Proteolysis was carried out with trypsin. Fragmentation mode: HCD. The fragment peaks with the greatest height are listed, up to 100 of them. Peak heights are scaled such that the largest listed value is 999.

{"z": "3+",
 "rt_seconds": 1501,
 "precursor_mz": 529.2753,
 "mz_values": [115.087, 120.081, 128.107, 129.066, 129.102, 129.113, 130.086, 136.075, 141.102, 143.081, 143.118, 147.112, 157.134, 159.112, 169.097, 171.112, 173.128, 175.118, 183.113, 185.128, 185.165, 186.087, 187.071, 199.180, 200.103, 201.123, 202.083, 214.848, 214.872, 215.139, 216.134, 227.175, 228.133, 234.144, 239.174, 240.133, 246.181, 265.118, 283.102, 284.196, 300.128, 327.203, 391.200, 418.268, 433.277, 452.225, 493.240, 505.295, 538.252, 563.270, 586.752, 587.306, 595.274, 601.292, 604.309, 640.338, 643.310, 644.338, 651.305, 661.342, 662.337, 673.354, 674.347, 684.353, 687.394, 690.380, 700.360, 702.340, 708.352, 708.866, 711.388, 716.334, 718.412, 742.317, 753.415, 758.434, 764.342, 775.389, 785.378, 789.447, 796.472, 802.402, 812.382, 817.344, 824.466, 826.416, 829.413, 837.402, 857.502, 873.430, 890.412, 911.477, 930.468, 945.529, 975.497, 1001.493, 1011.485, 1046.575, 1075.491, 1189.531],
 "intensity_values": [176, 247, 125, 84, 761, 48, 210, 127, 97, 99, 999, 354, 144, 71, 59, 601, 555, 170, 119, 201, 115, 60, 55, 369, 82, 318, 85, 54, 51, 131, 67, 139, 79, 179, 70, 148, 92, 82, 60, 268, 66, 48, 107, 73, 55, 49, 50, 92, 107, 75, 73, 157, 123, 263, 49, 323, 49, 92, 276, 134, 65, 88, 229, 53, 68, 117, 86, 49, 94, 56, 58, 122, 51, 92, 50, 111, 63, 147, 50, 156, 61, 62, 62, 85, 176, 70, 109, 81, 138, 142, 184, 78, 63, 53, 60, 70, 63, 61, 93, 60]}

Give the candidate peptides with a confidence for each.
#1 AVLLNGQDNGGRPM[+15.9949]K (0.85)
#2 AVLLNGQDNGGRP[+15.9949]MK (0.10)

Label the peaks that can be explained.
147.112 [y1] | 391.200 [y3] | 661.342 [y6] | 775.389 [y7] | 890.412 [y8] | 1075.491 [y10] | 538.252 [y10^2] | 1189.531 [y11] | 595.274 [y11^2] | 708.352 [y13^2] | 171.112 [b2] | 284.196 [b3] | 129.102 [y1-H2O] | 130.086 [y1-NH3] | 327.203 [y3-CH4SO] | 711.388 [y7-CH4SO] | 826.416 [y8-CH4SO] | 563.270 [y11-CH4SO^2] | 586.752 [y11-NH3^2] | 143.118 [a2] | 300.128 [int(NGQ)] | 129.113 [Imm-R]

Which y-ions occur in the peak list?
y1, y3, y6, y7, y8, y10, y11 and y13.

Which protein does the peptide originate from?
RRM domain-containing protein (PANT1444_LOCUS19668, A0A7S0I2A3, Phaeocystis antarctica), residues 182 to 196.

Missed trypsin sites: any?
Zero missed sites.